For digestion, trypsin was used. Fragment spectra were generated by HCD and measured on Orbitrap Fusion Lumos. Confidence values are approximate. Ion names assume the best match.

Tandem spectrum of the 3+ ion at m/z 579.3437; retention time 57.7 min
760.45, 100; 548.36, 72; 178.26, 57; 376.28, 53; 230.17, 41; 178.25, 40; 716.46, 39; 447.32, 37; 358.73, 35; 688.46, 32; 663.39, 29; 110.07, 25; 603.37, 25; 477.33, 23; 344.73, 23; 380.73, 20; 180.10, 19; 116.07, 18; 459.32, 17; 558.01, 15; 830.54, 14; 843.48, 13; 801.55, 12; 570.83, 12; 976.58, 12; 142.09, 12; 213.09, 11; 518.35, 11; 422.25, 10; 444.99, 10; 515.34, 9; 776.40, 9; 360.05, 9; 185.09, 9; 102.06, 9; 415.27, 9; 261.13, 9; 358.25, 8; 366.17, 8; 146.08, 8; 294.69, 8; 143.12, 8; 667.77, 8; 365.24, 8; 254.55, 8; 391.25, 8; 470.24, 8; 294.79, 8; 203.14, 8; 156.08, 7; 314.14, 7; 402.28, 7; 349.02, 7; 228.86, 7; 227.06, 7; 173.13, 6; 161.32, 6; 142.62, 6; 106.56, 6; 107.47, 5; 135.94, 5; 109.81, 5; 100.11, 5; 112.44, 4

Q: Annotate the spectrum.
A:
| m/z | ion |
|---|---|
| 376.28 | y1 |
| 447.32 | y2 |
| 548.36 | y3 |
| 663.39 | y4 |
| 760.45 | y5 |
| 380.73 | y5 2+ |
| 459.32 | b2 |
| 603.37 | b4 |
| 716.46 | b5 |
| 358.73 | b5 2+ |
| 415.27 | b6 2+ |
| 976.58 | b7 |
| 843.48 | y6-CH4SO |
| 518.35 | a3 |
| 688.46 | a5 |
| 558.01 | prec-CH4SO 3+ |
| 185.09 | internal PD-CO |
| 213.09 | internal PD |
| 261.13 | internal IM[+15.9949] |
| 314.14 | internal PDT |
| 230.17 | intact tag |

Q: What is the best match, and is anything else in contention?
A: TK[+229.1629]SGIIM[+15.9949]PDTAK[+229.1629], 0.99

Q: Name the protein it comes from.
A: Co-chaperonin GroES (groES, B8FNT6), residues 21 to 32.